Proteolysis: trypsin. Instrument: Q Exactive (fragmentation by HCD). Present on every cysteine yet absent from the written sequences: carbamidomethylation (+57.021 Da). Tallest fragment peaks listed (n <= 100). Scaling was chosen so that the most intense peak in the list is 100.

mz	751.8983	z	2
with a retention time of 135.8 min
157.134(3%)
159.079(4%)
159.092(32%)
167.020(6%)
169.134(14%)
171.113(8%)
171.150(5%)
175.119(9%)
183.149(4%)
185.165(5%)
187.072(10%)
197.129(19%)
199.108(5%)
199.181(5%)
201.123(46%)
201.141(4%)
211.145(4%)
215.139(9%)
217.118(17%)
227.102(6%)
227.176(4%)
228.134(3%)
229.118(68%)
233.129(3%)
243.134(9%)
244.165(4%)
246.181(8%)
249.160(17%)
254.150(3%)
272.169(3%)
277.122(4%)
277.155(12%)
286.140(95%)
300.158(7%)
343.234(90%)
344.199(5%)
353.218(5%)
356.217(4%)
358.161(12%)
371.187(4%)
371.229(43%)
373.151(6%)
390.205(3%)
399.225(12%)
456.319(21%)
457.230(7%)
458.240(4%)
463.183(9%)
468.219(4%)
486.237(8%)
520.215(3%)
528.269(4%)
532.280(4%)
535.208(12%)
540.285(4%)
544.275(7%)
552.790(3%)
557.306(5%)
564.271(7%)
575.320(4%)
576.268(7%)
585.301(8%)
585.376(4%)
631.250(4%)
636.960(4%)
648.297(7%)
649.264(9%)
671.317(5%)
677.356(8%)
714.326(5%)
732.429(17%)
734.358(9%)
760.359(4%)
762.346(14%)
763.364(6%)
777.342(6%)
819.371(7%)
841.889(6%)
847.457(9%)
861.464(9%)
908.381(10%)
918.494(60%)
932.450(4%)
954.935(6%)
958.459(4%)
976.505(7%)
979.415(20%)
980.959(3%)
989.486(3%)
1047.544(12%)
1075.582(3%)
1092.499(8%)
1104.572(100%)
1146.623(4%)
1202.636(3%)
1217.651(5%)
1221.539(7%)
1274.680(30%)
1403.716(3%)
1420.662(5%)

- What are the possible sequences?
  VEGIWGEFEIPVK
Probability: 0.99

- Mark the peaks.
  159.092 = imm(W) | 169.134 = internal-PV-CO | 171.113 = internal-GI | 183.149 = internal-IP-CO | 187.072 = internal-EG | 197.129 = internal-PV | 201.123 = a2 | 211.145 = internal-IP | 215.139 = internal-EI-CO | 229.118 = b2 | 243.134 = internal-EI | 246.181 = y2 | 286.140 = b3 | 300.158 = internal-EGI | 343.234 = y3 | 371.229 = a4 | 373.151 = internal-WGE | 390.205 = internal-FEI | 399.225 = b4 | 456.319 = y4 | 463.183 = internal-GEFE | 486.237 = internal-EGIW | 520.215 = internal-WGEF | 544.275 = y9-NH3++ | 552.790 = y9++ | 557.306 = a5 | 585.301 = b5 | 732.429 = y6 | 861.464 = y7 | 918.494 = y8 | 1104.572 = y9 | 1217.651 = y10 | 1274.680 = y11 | 1403.716 = y12

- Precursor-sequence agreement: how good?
  We calculate m/z 751.8981, so the error is +0.2 ppm.

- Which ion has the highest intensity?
  m/z 1104.572 is assigned as y9, that is, the last 9 residues (WGEFEIPVK), charge 1+.

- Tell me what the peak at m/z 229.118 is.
  Peak m/z 229.118 -> b2: the first 2 residues (VE), charge 1+.

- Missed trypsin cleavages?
  There are none.